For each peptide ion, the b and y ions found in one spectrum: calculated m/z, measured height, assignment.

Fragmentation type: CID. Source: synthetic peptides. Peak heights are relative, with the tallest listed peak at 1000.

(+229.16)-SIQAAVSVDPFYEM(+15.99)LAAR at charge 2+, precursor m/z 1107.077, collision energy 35
430.286[131] <b2>
558.345[262] <b3>
577.313[49] <y5>
629.382[295] <b4>
700.419[656] <b5>
706.355[16] <y6>
757.371[66] <y13++>
799.488[1000] <b6>
869.419[33] <y7>
886.520[295] <b7>
985.588[164] <b8>
1016.487[16] <y8>
1100.615[33] <b9>
1113.540[344] <y9>
1228.567[164] <y10>
1327.635[49] <y11>
1344.736[33] <b11>
1414.667[312] <y12>
1507.799[16] <b12>
1513.736[131] <y13>
1584.773[98] <y14>
1636.842[49] <b13>
1655.810[33] <y15>
1783.877[66] <b14>
1896.961[16] <b15>
1967.999[16] <b16>

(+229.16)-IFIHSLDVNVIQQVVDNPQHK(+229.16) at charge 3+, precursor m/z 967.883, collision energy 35
343.254[100] <b1>
369.727[10] <y4++>
370.736[20] <b4++>
376.276[170] <y1>
414.252[10] <b5++>
426.748[20] <y5++>
470.795[10] <b6++>
484.262[20] <y6++>
490.323[100] <b2>
513.335[160] <y2>
528.308[150] <b7++>
533.796[20] <y7++>
577.842[130] <b8++>
583.330[20] <y8++>
603.407[130] <b3>
634.864[190] <b9++>
641.393[30] <y3>
647.359[40] <y9++>
684.398[510] <b10++>
711.389[100] <y10++>
738.446[370] <y4>
740.466[180] <b4>
767.931[40] <y11++>
804.969[160] <b12++>
817.465[20] <y12++>
827.498[50] <b5>
852.489[260] <y5>
868.998[300] <b13++>
874.486[1000] <y13++>
918.533[210] <b14++>
924.020[210] <y14++>
940.582[110] <b6>
1025.580[110] <b16++>
1038.076[50] <y16++>
1055.609[100] <b7>
1066.584[240] <y7>
1081.592[80] <y17++>
1082.602[150] <b17++>
1131.128[40] <b18++>
1150.121[100] <y18++>
1154.677[40] <b8>
1165.653[110] <y8>
1195.157[10] <b19++>
1206.663[70] <y19++>
1263.687[110] <b20++>
1268.720[50] <b9>
1280.198[100] <y20++>
1293.711[50] <y9>
1367.788[70] <b10>
1421.770[60] <y10>
1480.873[110] <b11>
1534.854[40] <y11>
1608.931[10] <b12>
1747.965[20] <y13>
1836.058[10] <b14>

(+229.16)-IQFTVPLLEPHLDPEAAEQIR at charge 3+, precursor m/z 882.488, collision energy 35
343.254[20] <b1>
416.262[30] <y3>
471.313[40] <b2>
514.754[10] <y9++>
545.304[20] <y4>
571.296[20] <y10++>
616.341[20] <y5>
618.381[40] <b3>
639.826[110] <y11++>
687.378[90] <y6>
688.352[600] <y12++>
719.429[90] <b4>
752.940[280] <b11++>
809.482[120] <b12++>
816.421[20] <y7>
818.497[560] <b5>
866.995[480] <b13++>
913.474[1000] <y8>
914.484[500] <y16++>
915.550[110] <b6>
964.018[10] <y17++>
980.043[40] <b15++>
1014.542[10] <y18++>
1015.562[20] <b16++>
1028.501[500] <y9>
1051.080[20] <b17++>
1088.076[20] <y19++>
1115.601[60] <b18++>
1141.718[360] <b8>
1152.105[20] <y20++>
1179.631[30] <b19++>
1236.173[20] <b20++>
1270.761[610] <b9>
1278.644[50] <y11>
1375.696[190] <y12>
1504.739[20] <y13>

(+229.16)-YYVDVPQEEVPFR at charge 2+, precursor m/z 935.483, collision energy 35
393.234[110] <b1>
419.240[70] <y3>
501.256[10] <y8++>
518.309[180] <y4>
556.297[120] <b2>
647.351[100] <y5>
655.365[110] <b3>
657.838[10] <y11++>
770.392[1000] <b4>
776.394[10] <y6>
869.461[430] <b5>
904.452[190] <y7>
966.513[10] <b6>
1001.505[420] <y8>
1094.572[20] <b7>
1100.573[660] <y9>
1215.600[130] <y10>
1223.615[50] <b8>
1314.669[90] <y11>
1352.657[120] <b9>
1451.726[100] <b10>
1477.732[130] <y12>
1695.847[20] <b12>

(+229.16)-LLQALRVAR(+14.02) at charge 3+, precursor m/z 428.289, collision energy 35
130.589[170] <y2++>
180.124[10] <y3++>
189.135[460] <y1>
258.174[60] <y4++>
260.172[300] <y2>
314.716[110] <y5++>
343.254[560] <b1>
350.235[70] <y6++>
359.240[940] <y3>
414.264[330] <y7++>
456.338[1000] <b2>
462.813[400] <b6++>
470.806[800] <y8++>
512.347[180] <b7++>
515.341[30] <y4>
547.866[770] <b8++>
584.397[730] <b3>
628.425[60] <y5>
655.434[750] <b4>
699.462[20] <y6>
768.518[140] <b5>
827.521[10] <y7>
924.619[30] <b6>
940.605[50] <y8>

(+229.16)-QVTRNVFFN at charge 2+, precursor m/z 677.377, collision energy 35
280.129[50] <y2>
357.727[50] <b4++>
358.229[220] <b1>
414.748[140] <b5++>
427.198[20] <y3>
457.297[90] <b2>
464.282[200] <b6++>
537.817[750] <b7++>
558.345[90] <b3>
611.351[1000] <b8++>
640.309[30] <y5>
714.446[50] <b4>
796.410[30] <y6>
828.489[30] <b5>
897.458[70] <y7>
927.557[80] <b6>
996.526[120] <y8>
1074.626[150] <b7>
1221.694[30] <b8>

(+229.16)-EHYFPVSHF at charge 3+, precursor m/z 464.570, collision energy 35
166.086[70] <y1>
248.639[60] <b2++>
293.653[260] <y5++>
303.145[20] <y2>
330.171[510] <b3++>
359.213[30] <b1>
367.187[90] <y6++>
390.177[520] <y3>
403.705[960] <b4++>
448.719[70] <y7++>
452.232[30] <b5++>
489.246[40] <y4>
496.272[410] <b2>
501.766[20] <b6++>
545.282[50] <b7++>
586.298[1000] <y5>
613.811[140] <b8++>
659.335[220] <b3>
733.367[120] <y6>
806.403[90] <b4>

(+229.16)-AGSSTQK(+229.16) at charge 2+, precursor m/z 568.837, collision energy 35
301.207[370] <b1>
346.711[30] <y4++>
358.229[150] <b2>
376.276[620] <y1>
418.737[80] <y6++>
445.261[260] <b3>
504.334[440] <y2>
532.293[340] <b4>
605.382[360] <y3>
633.341[180] <b5>
692.414[510] <y4>
761.399[420] <b6>
779.446[630] <y5>
836.468[1000] <y6>

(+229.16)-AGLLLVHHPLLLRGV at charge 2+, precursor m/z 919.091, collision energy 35
301.207[70] <b1>
331.209[100] <y3>
358.229[150] <b2>
384.261[10] <y7++>
444.293[190] <y4>
452.790[10] <y8++>
467.308[30] <b7++>
471.313[350] <b3>
535.837[70] <b8++>
557.377[70] <y5>
570.854[40] <y10++>
584.397[630] <b4>
627.396[20] <y11++>
640.906[110] <b10++>
670.461[130] <y6>
683.938[70] <y12++>
697.481[990] <b5>
740.480[60] <y13++>
753.990[160] <b12++>
767.514[920] <y7>
768.990[370] <y14++>
796.549[920] <b6>
832.040[240] <b13++>
860.551[420] <b14++>
904.573[480] <y8>
933.608[420] <b7>
1041.632[1000] <y9>
1070.667[420] <b8>
1140.700[500] <y10>
1253.784[370] <y11>
1280.804[40] <b10>
1366.868[220] <y12>
1393.888[50] <b11>
1479.952[40] <y13>
1506.972[40] <b12>
1536.974[120] <y14>
1663.073[20] <b13>

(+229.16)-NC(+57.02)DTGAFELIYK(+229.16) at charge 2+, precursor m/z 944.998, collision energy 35
344.213[110] <b1>
376.276[360] <y1>
504.244[80] <b2>
521.313[30] <y6++>
539.339[640] <y2>
556.831[10] <y7++>
619.271[1000] <b3>
635.866[10] <y9++>
652.423[330] <y3>
693.379[140] <y10++>
720.318[100] <b4>
765.507[360] <y4>
773.395[30] <y11++>
777.340[110] <b5>
848.377[310] <b6>
894.550[260] <y5>
995.445[190] <b7>
1041.618[270] <y6>
1112.655[60] <y7>
1124.488[450] <b8>
1169.677[170] <y8>
1237.572[480] <b9>
1270.724[760] <y9>
1350.656[470] <b10>
1385.751[90] <y10>
1513.719[190] <b11>
1545.782[100] <y11>

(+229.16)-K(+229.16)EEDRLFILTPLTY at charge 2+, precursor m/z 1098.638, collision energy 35
493.266[140] <y4>
587.428[130] <b1>
594.313[60] <y5>
618.871[20] <y10++>
676.385[10] <y11++>
688.901[250] <b7++>
707.397[30] <y6>
716.471[140] <b2>
745.443[380] <b8++>
801.985[690] <b9++>
805.427[20] <y13++>
820.482[40] <y7>
845.513[240] <b3>
852.508[1000] <b10++>
901.035[150] <b11++>
957.577[630] <b12++>
960.540[970] <b4>
967.550[30] <y8>
1008.101[470] <b13++>
1080.634[150] <y9>
1116.641[50] <b5>
1229.725[60] <b6>
1236.735[760] <y10>
1351.762[170] <y11>
1376.794[110] <b7>
1480.805[80] <y12>
1489.878[170] <b8>
1602.962[220] <b9>
1609.847[60] <y13>
1704.010[260] <b10>

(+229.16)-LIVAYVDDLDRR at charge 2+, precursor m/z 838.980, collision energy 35
331.220[350] <y2>
343.254[140] <b1>
446.247[10] <y3>
456.338[150] <b2>
526.262[10] <y8++>
555.407[170] <b3>
559.331[210] <y4>
561.781[20] <y9++>
611.315[30] <y10++>
626.444[160] <b4>
667.857[20] <y11++>
674.358[570] <y5>
751.924[320] <b11++>
789.507[270] <b5>
888.576[120] <b6>
1003.603[1000] <b7>
1051.517[50] <y8>
1118.630[590] <b8>
1122.554[60] <y9>
1221.622[60] <y10>
1231.714[50] <b9>
1334.706[50] <y11>
1346.740[660] <b10>
1502.842[310] <b11>

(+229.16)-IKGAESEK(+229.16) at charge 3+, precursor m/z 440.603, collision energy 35
188.642[20] <y1++>
236.178[10] <b2++>
253.163[30] <y2++>
264.689[90] <b3++>
296.679[170] <y3++>
300.208[190] <b4++>
343.254[160] <b1>
361.200[170] <y4++>
364.729[760] <b5++>
376.276[950] <y1>
396.719[80] <y5++>
408.245[540] <b6++>
425.229[280] <y6++>
471.349[240] <b2>
472.766[470] <b7++>
489.277[40] <y7++>
505.318[420] <y2>
528.371[100] <b3>
592.350[1000] <y3>
599.408[330] <b4>
721.393[220] <y4>
728.450[110] <b5>